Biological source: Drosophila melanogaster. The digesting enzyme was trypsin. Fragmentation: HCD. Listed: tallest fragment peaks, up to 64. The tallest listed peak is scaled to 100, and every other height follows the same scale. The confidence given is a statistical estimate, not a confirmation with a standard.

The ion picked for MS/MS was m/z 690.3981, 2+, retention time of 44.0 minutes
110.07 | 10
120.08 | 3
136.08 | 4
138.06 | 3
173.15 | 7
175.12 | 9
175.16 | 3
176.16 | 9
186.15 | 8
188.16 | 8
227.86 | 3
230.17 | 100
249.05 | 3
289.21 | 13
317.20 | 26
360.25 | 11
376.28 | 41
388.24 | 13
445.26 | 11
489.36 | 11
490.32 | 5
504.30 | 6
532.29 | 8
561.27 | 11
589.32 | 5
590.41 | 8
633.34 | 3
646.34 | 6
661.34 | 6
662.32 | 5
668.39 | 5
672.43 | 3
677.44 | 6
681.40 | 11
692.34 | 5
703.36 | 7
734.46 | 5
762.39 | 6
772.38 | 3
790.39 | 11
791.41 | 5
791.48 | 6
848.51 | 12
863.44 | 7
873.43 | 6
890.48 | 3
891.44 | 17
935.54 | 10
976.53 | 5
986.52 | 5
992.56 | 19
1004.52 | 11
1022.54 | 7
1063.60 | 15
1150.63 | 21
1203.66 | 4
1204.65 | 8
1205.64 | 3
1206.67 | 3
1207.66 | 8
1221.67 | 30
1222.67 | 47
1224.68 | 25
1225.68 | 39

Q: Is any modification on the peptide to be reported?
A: Yes, it is modified: a TMT 6/10/11-plex tag on the N-terminus and a TMT 6/10/11-plex tag on K11.

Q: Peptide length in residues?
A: It contains 11 residues.

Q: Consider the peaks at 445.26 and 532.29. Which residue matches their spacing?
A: The gap is 87.03, which matches serine (S), residue mass 87.03.

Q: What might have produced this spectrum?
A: {"(+229.16)-SAGSGGGSTLK(+229.16)": "near certain, 99%"}

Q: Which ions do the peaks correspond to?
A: whole tag at 230.17, a1 at 289.21, b1 at 317.20, a2 at 360.25, y1 at 376.28, b2 at 388.24, b3 at 445.26, y2 at 489.36, a4 at 504.30, b4 at 532.29, b5 at 589.32, y3 at 590.41, b6 at 646.34, y4 at 677.44, prec-H2O^2 at 681.40, b7 at 703.36, y5 at 734.46, a8 at 762.39, b8-H2O at 772.38, b8 at 790.39, y6 at 791.48, y7 at 848.51, a9 at 863.44, b9-H2O at 873.43, b9 at 891.44, y8 at 935.54, a10 at 976.53, b10-H2O at 986.52, y9 at 992.56, b10 at 1004.52, y10 at 1063.60

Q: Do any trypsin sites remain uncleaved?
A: None.

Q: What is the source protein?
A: Protein transport protein Sec61 subunit beta (Sec61beta, Q7JZN0), residues 25 to 35.

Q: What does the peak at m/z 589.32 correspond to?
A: The m/z 589.32 peak is b5, meaning the first 5 residues (SAGSG), charge 1+.

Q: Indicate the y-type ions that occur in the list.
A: y1, y2, y3, y4, y5, y6, y7, y8, y9 and y10.